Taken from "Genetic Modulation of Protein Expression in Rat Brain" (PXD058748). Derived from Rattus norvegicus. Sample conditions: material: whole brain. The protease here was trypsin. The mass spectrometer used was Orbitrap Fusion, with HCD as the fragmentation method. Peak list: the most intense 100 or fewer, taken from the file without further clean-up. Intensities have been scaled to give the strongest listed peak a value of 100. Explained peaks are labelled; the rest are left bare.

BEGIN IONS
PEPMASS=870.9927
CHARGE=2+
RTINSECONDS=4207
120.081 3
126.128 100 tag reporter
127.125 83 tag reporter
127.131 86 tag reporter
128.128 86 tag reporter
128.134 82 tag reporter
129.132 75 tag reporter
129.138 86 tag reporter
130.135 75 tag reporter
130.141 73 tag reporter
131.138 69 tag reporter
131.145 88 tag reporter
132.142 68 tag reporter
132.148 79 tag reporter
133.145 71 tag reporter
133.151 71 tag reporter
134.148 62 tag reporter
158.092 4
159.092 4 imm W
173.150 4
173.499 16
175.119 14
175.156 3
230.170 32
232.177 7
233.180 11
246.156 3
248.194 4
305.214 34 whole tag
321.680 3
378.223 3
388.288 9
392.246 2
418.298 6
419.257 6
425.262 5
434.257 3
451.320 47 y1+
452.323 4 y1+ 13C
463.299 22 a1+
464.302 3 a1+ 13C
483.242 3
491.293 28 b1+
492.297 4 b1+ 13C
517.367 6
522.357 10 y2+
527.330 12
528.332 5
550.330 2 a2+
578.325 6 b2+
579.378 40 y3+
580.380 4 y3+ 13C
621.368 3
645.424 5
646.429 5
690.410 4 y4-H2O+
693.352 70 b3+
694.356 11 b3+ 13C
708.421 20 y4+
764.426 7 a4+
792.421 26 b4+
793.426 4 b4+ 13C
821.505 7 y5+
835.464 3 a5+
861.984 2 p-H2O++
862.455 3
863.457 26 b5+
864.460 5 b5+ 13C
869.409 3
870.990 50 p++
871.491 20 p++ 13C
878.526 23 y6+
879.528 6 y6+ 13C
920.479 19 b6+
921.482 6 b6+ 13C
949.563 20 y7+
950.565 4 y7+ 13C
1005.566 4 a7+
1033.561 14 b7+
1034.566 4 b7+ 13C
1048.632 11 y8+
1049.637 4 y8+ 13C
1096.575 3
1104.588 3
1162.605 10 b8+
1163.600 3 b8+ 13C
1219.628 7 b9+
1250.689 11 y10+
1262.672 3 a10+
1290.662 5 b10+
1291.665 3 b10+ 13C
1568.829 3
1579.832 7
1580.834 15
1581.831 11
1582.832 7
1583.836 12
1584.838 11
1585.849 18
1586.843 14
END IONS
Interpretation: (tmtpro)-WSDVAGLEGAK(tmtpro)
P(correct): 0.99
Modified residues: a TMTpro tag on the N-terminus and a TMTpro tag on K11 | Monoisotopic mass: 1739.9703 Da | Bonds covered: 10 of 10 | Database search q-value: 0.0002 | From protein: Vacuolar protein sorting 4 homolog B (Vps4b, A0ABK0L781) | Measured neutral mass: 1739.971 Da | Stretches of unproven order: none